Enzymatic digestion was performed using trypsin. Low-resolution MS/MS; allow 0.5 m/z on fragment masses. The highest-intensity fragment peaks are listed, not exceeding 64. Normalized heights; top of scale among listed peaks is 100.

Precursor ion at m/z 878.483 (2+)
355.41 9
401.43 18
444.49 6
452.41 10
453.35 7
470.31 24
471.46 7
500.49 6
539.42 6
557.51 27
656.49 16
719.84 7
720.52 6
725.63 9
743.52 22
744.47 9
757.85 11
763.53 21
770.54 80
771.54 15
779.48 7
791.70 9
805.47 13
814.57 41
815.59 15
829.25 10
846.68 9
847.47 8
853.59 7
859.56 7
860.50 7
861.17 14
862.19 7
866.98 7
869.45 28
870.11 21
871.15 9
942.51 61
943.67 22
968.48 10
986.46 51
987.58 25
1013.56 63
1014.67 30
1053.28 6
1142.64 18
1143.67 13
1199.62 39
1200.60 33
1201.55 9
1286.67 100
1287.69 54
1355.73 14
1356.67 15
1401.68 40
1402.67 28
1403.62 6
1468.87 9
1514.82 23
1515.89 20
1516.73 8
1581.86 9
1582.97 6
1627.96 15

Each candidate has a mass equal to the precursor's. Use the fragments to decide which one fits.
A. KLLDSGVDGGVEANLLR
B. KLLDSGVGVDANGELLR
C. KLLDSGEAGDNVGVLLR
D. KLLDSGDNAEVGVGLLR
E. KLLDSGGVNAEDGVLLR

Choice C (KLLDSGEAGDNVGVLLR). b and y ions with a match: 19 for A, 20 for B, 24 for C, 16 for D and 19 for E.

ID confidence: 99%
Annotated peaks:
355.41  b3
401.43  y3
452.41  b4-H2O
470.31  b4
471.46  b4 isotope
500.49  y4
557.51  y5 or b5
656.49  y6
743.52  b7
744.47  b7 isotope
757.85  y15++
770.54  y7
771.54  y7 isotope
791.70  b16++
805.47  y16-H2O++
814.57  y16++ or b8
853.59  b9-H2O
869.45  parent-H2O++
942.51  y9
943.67  y9 isotope
968.48  b10-H2O
986.46  b10
987.58  b10 isotope
1013.56  y10
1014.67  y10 isotope
1142.64  y11
1143.67  y11 isotope
1199.62  y12
1200.60  y12 isotope
1286.67  y13
1287.69  y13 isotope
1355.73  b14
1401.68  y14
1402.67  y14 isotope
1468.87  b15
1514.82  y15
1515.89  y15 isotope
1581.86  b16
1582.97  b16 isotope
1627.96  y16